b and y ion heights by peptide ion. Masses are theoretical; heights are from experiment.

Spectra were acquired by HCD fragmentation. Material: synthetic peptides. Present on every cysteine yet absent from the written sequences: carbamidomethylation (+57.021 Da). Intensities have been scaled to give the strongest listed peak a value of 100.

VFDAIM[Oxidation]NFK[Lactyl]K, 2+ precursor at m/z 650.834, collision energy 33
147.113 100 y1
247.144 28 b2
347.229 36 y2
362.171 53 b3
433.208 17 b4
494.297 16 y3
608.340 36 y4
755.376 63 y5
868.460 37 y6
939.497 31 y7
1054.524 73 y8
1201.592 16 y9

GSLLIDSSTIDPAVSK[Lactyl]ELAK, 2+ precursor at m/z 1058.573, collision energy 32
147.113 19 y1
218.150 12 y2
258.145 80 b3
331.234 20 y3
371.229 96 b4
460.277 20 y4
484.313 20 b5
599.340 6 b6
660.393 10 y5
686.372 9 b7
747.425 44 y6
773.404 3 b8
846.493 8 y7
917.530 3 y8
986.546 1 y18 2+
1014.583 100 y9
1102.563 2 b11
1129.610 69 y10
1199.615 1 b12
1242.694 32 y11
1270.652 5 b13
1343.742 39 y12
1369.721 2 b14
1430.774 27 y13
1517.806 22 y14
1632.833 40 y15
1745.917 14 y16
1859.001 1 y17

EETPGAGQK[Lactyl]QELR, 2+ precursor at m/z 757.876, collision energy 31
175.119 62 y1
259.092 38 b2
288.203 20 y2
360.140 7 b3
417.246 2 y3
465.754 4 y7 2+
501.272 9 y8 2+
545.304 16 y4
578.309 100 y10 2+
614.278 3 b11 2+
628.833 34 y11 2+
693.355 1 y12 2+
745.420 7 y5
770.332 1 b8
873.479 14 y6
930.500 32 y7
970.448 4 b9
1001.537 7 y8
1058.559 19 y9
1155.612 36 y10